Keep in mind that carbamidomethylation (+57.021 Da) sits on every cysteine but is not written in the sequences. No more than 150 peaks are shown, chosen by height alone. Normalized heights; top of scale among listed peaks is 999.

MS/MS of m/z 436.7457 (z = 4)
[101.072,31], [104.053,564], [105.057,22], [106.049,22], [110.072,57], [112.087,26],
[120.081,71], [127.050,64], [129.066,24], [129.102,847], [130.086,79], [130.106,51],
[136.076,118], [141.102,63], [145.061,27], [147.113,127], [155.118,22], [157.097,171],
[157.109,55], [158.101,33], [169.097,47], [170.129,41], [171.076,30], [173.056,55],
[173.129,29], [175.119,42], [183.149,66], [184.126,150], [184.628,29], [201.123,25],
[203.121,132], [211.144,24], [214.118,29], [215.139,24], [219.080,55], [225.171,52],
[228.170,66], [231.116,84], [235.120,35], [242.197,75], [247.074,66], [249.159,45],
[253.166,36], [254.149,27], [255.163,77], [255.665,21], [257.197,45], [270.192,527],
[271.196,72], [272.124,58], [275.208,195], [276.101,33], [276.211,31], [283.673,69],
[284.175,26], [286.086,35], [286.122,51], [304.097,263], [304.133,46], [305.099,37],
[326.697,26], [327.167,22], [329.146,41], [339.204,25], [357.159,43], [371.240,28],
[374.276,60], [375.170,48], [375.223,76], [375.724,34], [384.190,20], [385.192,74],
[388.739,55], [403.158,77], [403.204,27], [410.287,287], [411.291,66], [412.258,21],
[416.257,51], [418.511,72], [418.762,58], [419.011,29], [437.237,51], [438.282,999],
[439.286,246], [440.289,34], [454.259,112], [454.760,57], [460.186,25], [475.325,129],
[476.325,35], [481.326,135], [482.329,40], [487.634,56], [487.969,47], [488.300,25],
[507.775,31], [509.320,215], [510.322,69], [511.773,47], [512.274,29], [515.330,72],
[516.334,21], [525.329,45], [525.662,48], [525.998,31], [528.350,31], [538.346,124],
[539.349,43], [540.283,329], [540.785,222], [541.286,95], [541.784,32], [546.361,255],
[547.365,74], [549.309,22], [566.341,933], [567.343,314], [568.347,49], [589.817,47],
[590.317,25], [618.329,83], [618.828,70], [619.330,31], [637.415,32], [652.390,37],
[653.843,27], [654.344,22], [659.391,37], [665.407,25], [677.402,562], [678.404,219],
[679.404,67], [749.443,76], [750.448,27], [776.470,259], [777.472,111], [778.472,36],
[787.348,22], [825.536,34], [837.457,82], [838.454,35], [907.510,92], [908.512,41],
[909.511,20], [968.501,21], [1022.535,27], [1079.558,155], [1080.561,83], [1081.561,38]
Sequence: RLPAAGVGDMVMATVKK
Probability correct: 99%
Mods: none
Calculated monoisotopic mass: 1742.9535 Da
Error: +0.1 ppm
Taxon: Homo sapiens
Observed mass: 1742.954 Da
Fragment annotation: y1 147.113; y2 275.208; y3 374.276; y4 475.325; y5 546.361; y6 677.402; y6 2+ 339.204; y7 776.470; y7 2+ 388.739; y8 907.510; y8 2+ 454.259; y9 1022.535; y9 2+ 511.773; y10 1079.558; y10 2+ 540.283; y11 2+ 589.817; y12 2+ 618.329; y13 2+ 653.843; b2 270.192; b3 2+ 184.126; b5 509.320; b5 2+ 255.163; b6 566.341; b6 2+ 283.673; b7 665.407; b9 837.457; b10 968.501; y1-H2O 129.102; y1-NH3 130.086; y2-H2O 257.197; y5-H2O 528.350; y6-H2O 659.391; b2-NH3 253.166; b3-H2O 2+ 175.119; b6-NH3 549.309; a2 242.197; a5 481.326; a6 538.346; a7 637.415; int. AG-CO 101.072; int. AG 129.066; int. PA-CO 141.102; int. GD-CO 145.061; int. GV 157.097; int. PA 169.097; int. GD 173.056; int. TV-CO 173.129; int. LP-CO 183.149; int. TV 201.123; int. MV-CO 203.121; int. LP 211.144; int. GVG 214.118; int. DM-CO 219.080; int. VK 228.170; int. MV 231.116; int. DM 247.074; int. VGD 272.124; int. MAT-H2O 286.122; int. GDM 304.097; int. MAT 304.133; int. GVGD 329.146; int. VMAT 403.204; immonium M 104.053; immonium R-NH3 112.087; immonium M M+1 105.057; y1-H2O M+1 130.106; int. GV M+1 158.101; b3 2+ M+1 184.628; b5 2+ M+1 255.665; b2 M+1 271.196; y2 M+1 276.211; b6 2+ M+1 284.175; int. GDM M+1 305.099; y8 2+ M+1 454.760; y4 M+1 476.325; a5 M+1 482.329; b5 M+1 510.322; y9 2+ M+1 512.274; a6 M+1 539.349; y10 2+ M+1 540.785; y10 2+ M+2 541.286; y10 2+ M+3 541.784; y5 M+1 547.365; b6 M+1 567.343; b6 M+2 568.347; y11 2+ M+1 590.317; y12 2+ M+1 618.828; y12 2+ M+2 619.330; y13 2+ M+1 654.344; y6 M+1 678.404; y6 M+2 679.404; y7 M+1 777.472; y7 M+2 778.472; b9 M+1 838.454; y8 M+1 908.512; y8 M+2 909.511; y10 M+1 1080.561; y10 M+2 1081.561

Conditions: Organism(s): Homo sapiens. Conditions of this sample: strain: HEK293T; medium: DMEM with 10% fetal calf serum and 2 mM glutamine; method: Q Exactive, HCD, label-free. Acquired with HCD fragmentation.